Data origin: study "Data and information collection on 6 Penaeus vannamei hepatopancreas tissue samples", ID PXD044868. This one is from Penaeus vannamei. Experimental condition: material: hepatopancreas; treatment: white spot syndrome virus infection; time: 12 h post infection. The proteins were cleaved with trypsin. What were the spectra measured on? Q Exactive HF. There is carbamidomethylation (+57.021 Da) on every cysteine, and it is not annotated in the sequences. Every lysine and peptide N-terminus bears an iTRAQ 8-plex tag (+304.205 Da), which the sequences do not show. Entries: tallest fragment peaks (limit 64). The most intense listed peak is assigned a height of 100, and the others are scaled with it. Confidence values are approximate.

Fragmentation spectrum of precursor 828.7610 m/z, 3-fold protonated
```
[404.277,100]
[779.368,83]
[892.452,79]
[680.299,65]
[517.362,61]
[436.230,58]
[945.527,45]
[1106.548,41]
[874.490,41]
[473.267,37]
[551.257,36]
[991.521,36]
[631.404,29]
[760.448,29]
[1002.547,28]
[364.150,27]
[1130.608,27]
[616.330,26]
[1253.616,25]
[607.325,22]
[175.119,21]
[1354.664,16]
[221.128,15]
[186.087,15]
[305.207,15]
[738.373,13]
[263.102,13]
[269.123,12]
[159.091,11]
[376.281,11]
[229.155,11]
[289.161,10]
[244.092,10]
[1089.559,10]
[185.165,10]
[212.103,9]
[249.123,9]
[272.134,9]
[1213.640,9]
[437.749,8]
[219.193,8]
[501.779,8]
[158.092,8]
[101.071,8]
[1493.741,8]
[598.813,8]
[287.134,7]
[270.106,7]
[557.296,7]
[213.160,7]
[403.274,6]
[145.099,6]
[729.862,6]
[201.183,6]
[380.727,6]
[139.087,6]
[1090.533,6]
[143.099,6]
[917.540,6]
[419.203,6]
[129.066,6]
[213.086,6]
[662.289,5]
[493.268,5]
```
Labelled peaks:
- 175.119: y_1
- 289.161: y_2
- 436.230: y_3
- 551.257: y_4
- 680.299: y_5
- 779.368: y_6
- 892.452: y_7
- 991.521: y_8
- 1106.548: y_9
- 1253.616: y_10
- 1354.664: y_11
- 404.277: b_1
- 517.362: b_2
- 631.404: b_3
- 760.448: b_4
- 874.490: b_5
- 945.527: b_6
- 1002.547: b_7
- 1130.608: b_8
- 1493.741: b_11
- 158.092: y_1-17
- 272.134: y_2-17
- 419.203: y_3-17
- 662.289: y_5-18
- 1213.640: b_9-18
- 917.540: a_6
- 129.066: internal AG
- 185.165: internal VL-28
- 186.087: internal NA
- 213.160: internal VL
- 221.128: internal TF-28
- 244.092: internal NE
- 249.123: internal TF
- 263.102: internal FD
- 269.123: internal GQT-18
- 287.134: internal GQT
- 364.150: internal TFD
- 101.071: immonium Q
Best hit: VINENAGQTFDVLVEDFNR (99%)
Molecular formula: C102[13C]7H170N29[15N]O36
Backbone bonds with an ion: 18 of 18
Source protein: VCBS repeat-containing protein (C7M84_000902, A0A423TV81)
Protein positions: 227-245
Organism: Penaeus vannamei
Precursor neutral mass: 2483.261 Da